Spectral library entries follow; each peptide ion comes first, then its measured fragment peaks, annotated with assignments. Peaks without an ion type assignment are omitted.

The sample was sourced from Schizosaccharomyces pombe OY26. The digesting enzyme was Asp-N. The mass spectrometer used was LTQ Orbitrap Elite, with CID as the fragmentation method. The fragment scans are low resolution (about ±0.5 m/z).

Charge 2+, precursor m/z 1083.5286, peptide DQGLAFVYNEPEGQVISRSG
386.16 (0.020) "a4"
406.09 (0.127) "y4"
485.14 (0.039) "b5"
519.19 (0.099) "y5"
614.31 (0.063) "b6-H2O"
618.30 (0.078) "y6"
632.30 (0.035) "b6"
703.30 (0.024) "a7"
713.32 (0.050) "b7-H2O"
731.41 (0.118) "b7"
732.54 (0.030) "b7 13C"
746.31 (0.025) "y7"
803.34 (0.117) "y8"
804.29 (0.066) "y8 13C"
876.29 (0.069) "b8-H2O"
894.30 (0.081) "b8"
895.41 (0.026) "b8 13C"
932.30 (0.021) "y9"
990.34 (0.030) "b9-H2O"
991.42 (0.047) "b9-NH3"
1008.37 (0.025) "b9"
1029.48 (1.000) "y10"
1030.50 (0.441) "y10 13C"
1119.36 (0.059) "b10-H2O"
1120.48 (0.085) "b10-NH3"
1121.40 (0.038) "b10-NH3 13C"
1137.41 (0.206) "b10"
1138.43 (0.097) "b10 13C"
1140.43 (0.046) "y11-H2O"
1141.37 (0.039) "y11-H2O 13C"
1158.52 (0.264) "y11"
1159.55 (0.126) "y11 13C"
1255.53 (0.032) "y12-NH3"
1256.55 (0.021) "y12-NH3 13C"
1272.55 (0.425) "y12"
1273.58 (0.215) "y12 13C"
1417.57 (0.029) "y13-H2O"
1418.64 (0.068) "y13-NH3"
1419.50 (0.034) "y13-NH3 13C"
1435.57 (0.590) "y13"
1436.58 (0.498) "y13 13C"
1517.69 (0.028) "y14-NH3"
1534.68 (0.200) "y14"
1535.71 (0.168) "y14 13C"
1647.71 (0.049) "b15"
1648.79 (0.042) "b15 13C"
1681.77 (0.135) "y15"
1682.75 (0.146) "y15 13C"
1743.73 (0.024) "b16-NH3"
1752.78 (0.075) "y16"
1753.79 (0.097) "y16 13C"
1760.79 (0.066) "b16"
1761.93 (0.077) "b16 13C"
Chance of being right: 99%